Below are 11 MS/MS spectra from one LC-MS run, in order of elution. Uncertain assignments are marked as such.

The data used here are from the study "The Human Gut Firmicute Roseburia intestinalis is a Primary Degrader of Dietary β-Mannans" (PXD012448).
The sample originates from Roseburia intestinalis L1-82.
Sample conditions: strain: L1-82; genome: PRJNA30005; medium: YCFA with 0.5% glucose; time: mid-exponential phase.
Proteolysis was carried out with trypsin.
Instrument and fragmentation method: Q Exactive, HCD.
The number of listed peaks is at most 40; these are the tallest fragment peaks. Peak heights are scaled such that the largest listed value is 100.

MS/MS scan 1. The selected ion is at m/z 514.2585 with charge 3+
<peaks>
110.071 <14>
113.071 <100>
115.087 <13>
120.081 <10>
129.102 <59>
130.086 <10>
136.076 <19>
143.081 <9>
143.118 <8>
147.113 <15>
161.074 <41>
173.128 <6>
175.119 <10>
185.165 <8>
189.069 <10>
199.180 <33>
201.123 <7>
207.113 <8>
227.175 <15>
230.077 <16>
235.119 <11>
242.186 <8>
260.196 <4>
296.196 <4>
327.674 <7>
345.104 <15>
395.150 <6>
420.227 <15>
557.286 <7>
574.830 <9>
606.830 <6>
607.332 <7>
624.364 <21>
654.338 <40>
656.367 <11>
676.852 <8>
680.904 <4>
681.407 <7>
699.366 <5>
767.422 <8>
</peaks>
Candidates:
1. GMNDDLKIPHC[Carbamidomethyl]IK, 99%
Assignments:
147.113	y1+ +K
260.196	y2+ +I
420.227	y3+ +C[Carbamidomethyl]
557.286	y4+ +H
654.338	y5+ +P
327.674	y5++
767.422	y6+ +I
676.852	y11++
189.069	b2+ +GM
129.102	y1-H2O+
130.086	y1-NH3+
242.186	y2-H2O+
161.074	a2+
345.104	internal-NDD
395.150	internal-PHC[Carbamidomethyl]
110.071	Imm-H

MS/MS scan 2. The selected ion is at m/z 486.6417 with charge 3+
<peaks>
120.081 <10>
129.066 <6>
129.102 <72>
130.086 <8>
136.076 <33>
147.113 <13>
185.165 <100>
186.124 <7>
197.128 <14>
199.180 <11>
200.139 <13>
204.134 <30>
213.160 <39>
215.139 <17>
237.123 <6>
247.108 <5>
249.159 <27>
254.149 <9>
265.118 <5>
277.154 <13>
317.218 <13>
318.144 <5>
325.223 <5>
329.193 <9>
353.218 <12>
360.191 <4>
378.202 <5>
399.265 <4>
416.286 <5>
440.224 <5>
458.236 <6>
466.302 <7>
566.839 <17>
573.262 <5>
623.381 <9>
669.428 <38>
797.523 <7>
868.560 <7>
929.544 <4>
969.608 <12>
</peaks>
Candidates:
1. VIIYTAKPGVVIGK, 99%
Assignments:
147.113	y1+ +K
204.134	y2+ +G
317.218	y3+ +I
416.286	y4+ +V
669.428	y7+ +PGV
797.523	y8+ +K
399.265	y8++
868.560	y9+ +A
969.608	y10+ +T
566.839	y11++ +Y
623.381	y12++ +I
213.160	b2+ +VI
129.102	y1-H2O+
130.086	y1-NH3+
186.124	y2-H2O+
185.165	a2+
200.139	internal-AK
237.123	internal-YT-CO
247.108	internal-YT-H2O
249.159	internal-IY-CO
254.149	internal-PGV
265.118	internal-YT
277.154	internal-IY
353.218	internal-PGVV
360.191	internal-IYT-H2O
378.202	internal-IYT
466.302	internal-PGVVI
136.076	Imm-Y

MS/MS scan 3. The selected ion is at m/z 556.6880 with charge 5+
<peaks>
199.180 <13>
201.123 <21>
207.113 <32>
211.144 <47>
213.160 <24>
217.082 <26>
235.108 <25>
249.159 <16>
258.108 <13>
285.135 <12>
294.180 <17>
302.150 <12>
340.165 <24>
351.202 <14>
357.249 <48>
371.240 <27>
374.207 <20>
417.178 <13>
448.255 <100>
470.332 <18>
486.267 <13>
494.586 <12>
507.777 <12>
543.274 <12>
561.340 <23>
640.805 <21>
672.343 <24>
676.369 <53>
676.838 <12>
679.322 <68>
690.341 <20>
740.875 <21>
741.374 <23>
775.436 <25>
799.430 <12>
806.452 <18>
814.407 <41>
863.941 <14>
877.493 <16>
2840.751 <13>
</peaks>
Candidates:
1. AVPIYATSSYVFHNSQHAADRFGLK, 90%
Assignments:
806.452	y7+
877.493	y8+ +A
507.777	y9++ +H
672.343	y12++ +NSQ
740.875	y13++ +H
814.407	y14++ +F
543.274	y14+++
863.941	y15++ +V
741.374	y13++ isotope

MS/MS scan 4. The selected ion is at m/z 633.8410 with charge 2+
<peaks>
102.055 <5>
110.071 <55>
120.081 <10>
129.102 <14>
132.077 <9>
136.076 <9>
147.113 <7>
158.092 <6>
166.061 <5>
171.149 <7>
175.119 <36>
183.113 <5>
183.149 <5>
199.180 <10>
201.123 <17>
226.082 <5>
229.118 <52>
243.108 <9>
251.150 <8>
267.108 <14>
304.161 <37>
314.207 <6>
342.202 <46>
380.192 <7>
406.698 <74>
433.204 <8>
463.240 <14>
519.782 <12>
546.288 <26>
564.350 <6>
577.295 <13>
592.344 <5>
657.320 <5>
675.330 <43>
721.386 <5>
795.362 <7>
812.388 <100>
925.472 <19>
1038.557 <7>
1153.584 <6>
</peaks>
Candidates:
1. IDLIHEIEER, 99%
Assignments:
175.119	y1+ +R
304.161	y2+ +E
433.204	y3+ +E
546.288	y4+ +I
675.330	y5+ +E
812.388	y6+ +H
406.698	y6++
925.472	y7+ +I
463.240	y7++
1038.557	y8+ +L
519.782	y8++
1153.584	y9+ +D
577.295	y9++
229.118	b2+ +ID
342.202	b3+ +L
592.344	b5+ +IH
721.386	b6+ +E
158.092	y1-NH3+
657.320	y5-H2O+
795.362	y6-NH3+
201.123	a2+
314.207	a3+
564.350	a5+
251.150	internal-IH
267.108	internal-HE
380.192	internal-IHE
102.055	Imm-E
110.071	Imm-H

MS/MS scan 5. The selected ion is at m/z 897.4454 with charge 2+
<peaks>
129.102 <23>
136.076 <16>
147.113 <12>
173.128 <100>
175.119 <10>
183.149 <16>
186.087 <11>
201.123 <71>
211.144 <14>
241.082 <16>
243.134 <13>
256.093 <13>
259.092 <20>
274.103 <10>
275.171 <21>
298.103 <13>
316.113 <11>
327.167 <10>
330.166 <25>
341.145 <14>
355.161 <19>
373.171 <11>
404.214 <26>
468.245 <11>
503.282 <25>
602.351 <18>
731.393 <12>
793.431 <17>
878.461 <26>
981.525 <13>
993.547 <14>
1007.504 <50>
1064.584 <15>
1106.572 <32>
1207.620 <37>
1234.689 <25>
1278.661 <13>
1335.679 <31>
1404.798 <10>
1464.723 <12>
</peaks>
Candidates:
1. SLEEGATVEFEVVEGAK, 99%
Assignments:
147.113	y1+ +K
275.171	y3+ +GA
404.214	y4+ +E
503.282	y5+ +V
602.351	y6+ +V
731.393	y7+ +E
878.461	y8+ +F
1007.504	y9+ +E
1106.572	y10+ +V
1207.620	y11+ +T
1278.661	y12+ +A
1335.679	y13+ +G
1464.723	y14+ +E
201.123	b2+ +SL
330.166	b3+ +E
129.102	y1-H2O+
173.128	a2+
241.082	internal-EE-H2O
243.134	internal-LE
259.092	internal-EE
298.103	internal-EEG-H2O
316.113	internal-EEG

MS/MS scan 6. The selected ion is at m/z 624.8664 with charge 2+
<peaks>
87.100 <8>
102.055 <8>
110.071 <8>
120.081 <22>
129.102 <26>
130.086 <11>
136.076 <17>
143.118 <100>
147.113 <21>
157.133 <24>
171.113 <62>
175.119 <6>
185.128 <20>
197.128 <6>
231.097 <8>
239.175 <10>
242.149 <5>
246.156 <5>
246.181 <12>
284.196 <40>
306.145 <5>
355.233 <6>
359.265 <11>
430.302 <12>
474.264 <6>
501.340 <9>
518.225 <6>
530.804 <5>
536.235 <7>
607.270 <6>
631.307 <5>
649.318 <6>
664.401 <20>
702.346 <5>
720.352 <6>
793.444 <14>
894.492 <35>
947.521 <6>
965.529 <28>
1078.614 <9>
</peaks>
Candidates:
1. GILATEYAALVK, 99%
Assignments:
147.113	y1+ +K
246.181	y2+ +V
359.265	y3+ +L
430.302	y4+ +A
501.340	y5+ +A
664.401	y6+ +Y
793.444	y7+ +E
894.492	y8+ +T
965.529	y9+ +A
1078.614	y10+ +L
171.113	b2+ +GI
284.196	b3+ +L
355.233	b4+ +A
129.102	y1-H2O+
130.086	y1-NH3+
947.521	y9-H2O+
474.264	y9-H2O++
530.804	y10-H2O++
143.118	a2+
157.133	internal-LA-CO
185.128	internal-LA
231.097	internal-TE
306.145	internal-YAA
102.055	Imm-E
136.076	Imm-Y

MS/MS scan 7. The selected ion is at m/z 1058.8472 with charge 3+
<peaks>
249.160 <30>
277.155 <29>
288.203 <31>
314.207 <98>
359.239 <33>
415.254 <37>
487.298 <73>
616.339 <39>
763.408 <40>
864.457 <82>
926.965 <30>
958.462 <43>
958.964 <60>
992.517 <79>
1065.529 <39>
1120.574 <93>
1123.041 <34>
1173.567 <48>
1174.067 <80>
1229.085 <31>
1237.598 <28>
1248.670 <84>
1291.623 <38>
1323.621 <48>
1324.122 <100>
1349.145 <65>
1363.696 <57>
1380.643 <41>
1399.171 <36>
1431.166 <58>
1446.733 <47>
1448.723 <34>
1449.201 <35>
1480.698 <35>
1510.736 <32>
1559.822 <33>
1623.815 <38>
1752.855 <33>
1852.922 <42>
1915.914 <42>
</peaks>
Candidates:
1. TIVTNGDQTDTIYELM[Oxidation]DKQQTFEQALR, 99%
Assignments:
288.203	y2+ +LR
359.239	y3+ +A
487.298	y4+ +Q
616.339	y5+ +E
763.408	y6+ +F
864.457	y7+ +T
992.517	y8+ +Q
1120.574	y9+ +Q
1248.670	y10+ +K
1363.696	y11+ +D
1510.736	y12+ +M[Oxidation]
1623.815	y13+ +L
1752.855	y14+ +E
1915.914	y15+ +Y
958.462	y15++
1065.529	y17++ +TI
1123.041	y18++ +D
1173.567	y19++ +T
1237.598	y20++ +Q
1323.621	y22++ +GD
1380.643	y23++ +N
1431.166	y24++ +T
1480.698	y25++ +V
314.207	b3+ +TIV
415.254	b4+ +T
1446.733	y12-CH4SO+
1559.822	y13-CH4SO+
1229.085	y20-NH3++
1291.623	y22-CH4SO++
1399.171	y24-CH4SO++
249.160	internal-IY-CO
277.155	internal-IY
958.964	y15++ isotope
1174.067	y19++ isotope
1324.122	y22++ isotope

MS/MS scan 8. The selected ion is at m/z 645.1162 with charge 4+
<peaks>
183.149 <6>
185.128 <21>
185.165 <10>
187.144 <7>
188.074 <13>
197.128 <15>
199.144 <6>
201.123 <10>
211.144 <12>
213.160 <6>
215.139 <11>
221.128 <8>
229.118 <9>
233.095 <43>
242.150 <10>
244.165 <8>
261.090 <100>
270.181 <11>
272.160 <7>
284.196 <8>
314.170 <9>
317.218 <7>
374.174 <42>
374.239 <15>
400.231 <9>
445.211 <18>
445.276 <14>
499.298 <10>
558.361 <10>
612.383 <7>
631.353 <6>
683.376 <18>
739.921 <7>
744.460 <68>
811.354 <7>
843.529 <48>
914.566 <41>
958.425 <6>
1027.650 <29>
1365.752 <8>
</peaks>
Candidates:
1. LPVPVFNDEATYKFEIGKGIVLK, 60%
Assignments:
499.298	y13+++
211.144	b2+ +LP
739.921	y13-NH3++
183.149	a2+

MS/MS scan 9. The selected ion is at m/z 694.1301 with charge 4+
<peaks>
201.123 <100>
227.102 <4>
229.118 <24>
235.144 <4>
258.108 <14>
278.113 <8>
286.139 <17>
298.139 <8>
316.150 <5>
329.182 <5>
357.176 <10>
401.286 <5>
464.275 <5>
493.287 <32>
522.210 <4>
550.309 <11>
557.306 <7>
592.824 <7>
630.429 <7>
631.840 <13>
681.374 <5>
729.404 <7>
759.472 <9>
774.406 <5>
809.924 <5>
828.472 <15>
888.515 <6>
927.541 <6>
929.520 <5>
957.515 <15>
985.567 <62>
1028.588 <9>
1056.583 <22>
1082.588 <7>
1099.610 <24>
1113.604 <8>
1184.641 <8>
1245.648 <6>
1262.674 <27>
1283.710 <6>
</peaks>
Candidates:
1. DLSAFRPGLVVADAVYNPEETKLLR, 99%
Assignments:
401.286	y3+ +LLR
630.429	y5+ +TK
759.472	y6+ +E
888.515	y7+ +E
985.567	y8+ +P
493.287	y8++
1099.610	y9+ +N
550.309	y9++
1262.674	y10+ +Y
631.840	y10++
681.374	y11++ +V
774.406	y13++ +DA
809.924	y14++ +A
229.118	b2+ +DL
316.150	b3+ +S
957.515	b9+
1056.583	b10+ +V
1082.588	y9-NH3+
1245.648	y10-NH3+
298.139	b3-H2O+
201.123	a2+
929.520	a9+
1028.588	a10+
227.102	internal-PE
258.108	internal-ADA
278.113	internal-YN
286.139	internal-VAD
357.176	internal-VADA

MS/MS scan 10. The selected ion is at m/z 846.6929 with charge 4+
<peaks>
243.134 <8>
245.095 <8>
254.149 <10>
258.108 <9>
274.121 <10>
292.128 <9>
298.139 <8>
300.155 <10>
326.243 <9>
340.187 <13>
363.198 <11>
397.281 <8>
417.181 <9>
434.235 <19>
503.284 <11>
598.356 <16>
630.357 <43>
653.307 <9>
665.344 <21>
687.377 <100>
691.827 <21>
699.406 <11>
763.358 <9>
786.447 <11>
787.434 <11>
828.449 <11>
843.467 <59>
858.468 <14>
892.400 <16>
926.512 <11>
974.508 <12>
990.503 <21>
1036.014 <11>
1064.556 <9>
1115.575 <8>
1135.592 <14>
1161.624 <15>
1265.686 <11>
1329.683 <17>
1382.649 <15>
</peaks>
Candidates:
1. AKELGVTPM[Oxidation]ATWVAGALGGVEPEIM[Oxidation]GVGPVASTR, 90%
Assignments:
363.198	y3+ +STR
434.235	y4+ +A
630.357	y6+ +PV
687.377	y7+ +G
786.447	y8+ +V
843.467	y9+ +G
990.503	y10+ +M[Oxidation]
1329.683	y13+ +PEI
665.344	y13++
598.356	b6+
699.406	b7+ +T
1115.575	b11+
1265.686	y13-CH4SO+
243.134	internal-EL
245.095	internal-PM[Oxidation]
254.149	internal-VGP
300.155	internal-ELG
340.187	internal-PEI
417.181	internal-TPM[Oxidation]A

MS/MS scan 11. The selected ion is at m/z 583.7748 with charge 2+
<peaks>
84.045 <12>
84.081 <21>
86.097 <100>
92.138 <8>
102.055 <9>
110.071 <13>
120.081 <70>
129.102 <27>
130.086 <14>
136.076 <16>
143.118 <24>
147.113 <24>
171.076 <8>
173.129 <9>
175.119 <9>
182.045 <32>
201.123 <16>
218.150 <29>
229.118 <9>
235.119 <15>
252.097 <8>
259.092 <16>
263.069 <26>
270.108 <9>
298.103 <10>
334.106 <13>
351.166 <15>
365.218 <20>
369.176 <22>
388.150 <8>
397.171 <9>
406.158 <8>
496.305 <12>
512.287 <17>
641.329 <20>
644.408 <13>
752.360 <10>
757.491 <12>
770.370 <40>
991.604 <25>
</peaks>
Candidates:
1. [Gln->pyro-Glu]-QDAVEEFFAK, 99%
Assignments:
147.113	y1+ +K
218.150	y2+ +A
365.218	y3+ +F
512.287	y4+ +F
641.329	y5+ +E
770.370	y6+ +E
298.103	b3+ +[Gln->pyro-Glu]-QDA
397.171	b4+ +V
129.102	y1-H2O+
130.086	y1-NH3+
201.123	y2-NH3+
752.360	y6-H2O+
84.045	a1+
270.108	a3+
369.176	a4+
388.150	internal-EEF-H2O
406.158	internal-EEF
84.081	Imm-K-NH3
102.055	Imm-E
120.081	Imm-F
Another precursor seems to contribute: DM[Oxidation]ALSILPHLLITAAR (3+), giving y1+ 175.119, b2+ 263.069, b3+ 334.106, y6+ 644.408, y7+ 757.491, y9+ 991.604